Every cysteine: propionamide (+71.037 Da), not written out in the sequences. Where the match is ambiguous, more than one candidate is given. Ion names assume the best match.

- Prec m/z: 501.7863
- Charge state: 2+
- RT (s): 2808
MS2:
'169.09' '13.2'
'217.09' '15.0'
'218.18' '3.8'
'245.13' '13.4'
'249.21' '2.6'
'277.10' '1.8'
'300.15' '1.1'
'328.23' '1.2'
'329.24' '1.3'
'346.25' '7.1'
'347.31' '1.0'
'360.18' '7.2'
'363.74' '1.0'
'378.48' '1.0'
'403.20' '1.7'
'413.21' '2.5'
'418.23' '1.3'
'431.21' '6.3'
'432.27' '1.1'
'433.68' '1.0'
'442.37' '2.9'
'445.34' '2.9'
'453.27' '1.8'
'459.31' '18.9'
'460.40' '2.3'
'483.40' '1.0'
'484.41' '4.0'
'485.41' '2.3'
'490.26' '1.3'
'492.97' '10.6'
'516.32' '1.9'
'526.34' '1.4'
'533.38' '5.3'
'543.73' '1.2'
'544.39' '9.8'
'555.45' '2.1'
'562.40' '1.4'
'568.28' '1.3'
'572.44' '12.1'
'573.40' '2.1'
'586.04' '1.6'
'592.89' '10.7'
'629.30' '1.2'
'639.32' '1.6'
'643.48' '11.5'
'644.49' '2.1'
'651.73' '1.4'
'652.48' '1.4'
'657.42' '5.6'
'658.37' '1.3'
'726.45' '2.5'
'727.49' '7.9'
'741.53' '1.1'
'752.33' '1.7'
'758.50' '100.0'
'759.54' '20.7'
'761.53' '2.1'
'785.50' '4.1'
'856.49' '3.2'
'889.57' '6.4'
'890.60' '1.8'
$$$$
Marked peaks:
m/z 217.09: a2
m/z 218.18: y2
m/z 245.13: b2
m/z 346.25: y3
m/z 360.18: b3
m/z 413.21: b4-H2O
m/z 431.21: b4
m/z 432.27: b4 iso1
m/z 442.37: y4-NH3
m/z 445.34: y8++
m/z 459.31: y4
m/z 460.40: y4 iso1
m/z 492.97: p-H2O++
m/z 544.39: b5
m/z 555.45: y5-NH3
m/z 572.44: y5
m/z 573.40: y5 iso1
m/z 643.48: y6
m/z 644.49: y6 iso1
m/z 657.42: b6
m/z 658.37: b6 iso1
m/z 758.50: y7
m/z 759.54: y7 iso1
m/z 785.50: b7
m/z 856.49: b8
m/z 889.57: y8
m/z 890.60: y8 iso1
Suggested sequence: LMDALLQAK (99%)
Chemical formula: C44H79N11O13S
Mass error: +0.1 ppm
Cleavages seen: 8 of 8
Neutral mass: 1001.558 Da
Order not shown by the fragments: none

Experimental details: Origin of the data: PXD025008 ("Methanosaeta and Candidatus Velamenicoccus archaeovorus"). Conditions of this sample: run type: fraction series; organism: Methanosaeta and Candidatus Velamenicoccus archaeovorus (enrichment culture); material: cells; medium: methanogenic medium with limonene as carbon source; extract: 10 000 S pellet (10kS cells); fraction: gel slice 04. Proteolysis was carried out with trypsin. These are CID spectra acquired on LTQ Orbitrap Velos. Fragment tolerance: 0.5 m/z.